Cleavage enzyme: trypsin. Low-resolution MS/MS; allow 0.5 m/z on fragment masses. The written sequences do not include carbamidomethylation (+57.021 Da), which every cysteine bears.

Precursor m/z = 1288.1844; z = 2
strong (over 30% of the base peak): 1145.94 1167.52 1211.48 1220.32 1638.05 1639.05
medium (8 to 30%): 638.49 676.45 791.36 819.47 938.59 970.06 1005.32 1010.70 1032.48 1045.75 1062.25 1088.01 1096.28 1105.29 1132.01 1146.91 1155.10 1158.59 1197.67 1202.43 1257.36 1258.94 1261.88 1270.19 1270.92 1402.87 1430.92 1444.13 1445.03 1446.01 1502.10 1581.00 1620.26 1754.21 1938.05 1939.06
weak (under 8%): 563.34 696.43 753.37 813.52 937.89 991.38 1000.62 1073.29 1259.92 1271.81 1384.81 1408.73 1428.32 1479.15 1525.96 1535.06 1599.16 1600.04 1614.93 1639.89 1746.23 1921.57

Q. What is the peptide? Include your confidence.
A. IEAAQYFDGK[Label:13C(6)15N(2)]GEIPR[Label:13C(6)15N(4)]EDVATVLK[Label:13C(6)15N(2)]
Assignment confidence: 0.99

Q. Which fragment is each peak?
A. 638.49 [y6]; 676.45 [b6]; 791.36 [y14(2+)]; 938.59 [b8]; 1032.48 [y18(2+)]; 1096.28 [y19(2+) or b20-18(2+)]; 1105.29 [b20(2+)]; 1132.01 [y20(2+) or b10]; 1145.94 [y10]; 1146.91 [y10+i]; 1167.52 [y21(2+)]; 1211.48 [b22(2+)]; 1258.94 [y11]; 1259.92 [y11+i]; 1402.87 [a13]; 1430.92 [b13]; 1445.03 [y13]; 1446.01 [y13+i]; 1581.00 [y14]; 1638.05 [y15]; 1639.05 [y15+i]; 1938.05 [b17]; 1939.06 [b17+i]